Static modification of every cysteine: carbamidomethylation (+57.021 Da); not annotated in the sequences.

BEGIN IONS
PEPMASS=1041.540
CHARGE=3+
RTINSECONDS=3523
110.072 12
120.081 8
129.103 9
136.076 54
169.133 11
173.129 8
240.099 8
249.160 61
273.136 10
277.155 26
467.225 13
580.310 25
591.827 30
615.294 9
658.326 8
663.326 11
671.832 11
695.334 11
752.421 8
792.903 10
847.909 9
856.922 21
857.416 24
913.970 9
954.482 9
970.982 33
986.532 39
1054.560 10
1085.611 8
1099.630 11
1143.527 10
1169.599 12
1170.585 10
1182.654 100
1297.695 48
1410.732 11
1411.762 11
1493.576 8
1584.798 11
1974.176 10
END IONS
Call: SIEHLDKMGMSIIEQLDPVSFSNYLKK
Assignment confidence: firm, 99%
Chemical formula: C139H224N34O43S2
Calculated mass: 3121.5828 Da
Intensity explained: 81%
Organism: Homo sapiens
Neutral mass: 3121.598 Da
Annotated peaks: y6 = 752.42 | y8 +SF = 986.53 | y9 +V = 1085.61 | y10 +P = 1182.65 | y10^2 = 591.83 | y11 +D = 1297.70 | b4 = 467.23 | b5 +L = 580.31 | b6 +D = 695.33 | b8 +KM = 954.48 | b11^2 +GMS = 615.29 | b12^2 +I = 671.83 | b14 +IE = 1584.80 | b14^2 = 792.90 | b15^2 +Q = 856.92 | b17^2 +LD = 970.98 | y1-H2O = 129.10 | b12-NH3^2 = 663.33 | b15-H2O^2 = 847.91 | a2 = 173.13 | internal YL-CO = 249.16 | internal YL = 277.16 | Imm-H = 110.07 | Imm-F = 120.08 | Imm-Y = 136.08 | b15^2 iso1 = 857.42

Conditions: Sample source (organism): Homo sapiens. Enzyme used for proteolysis: trypsin. These are HCD spectra.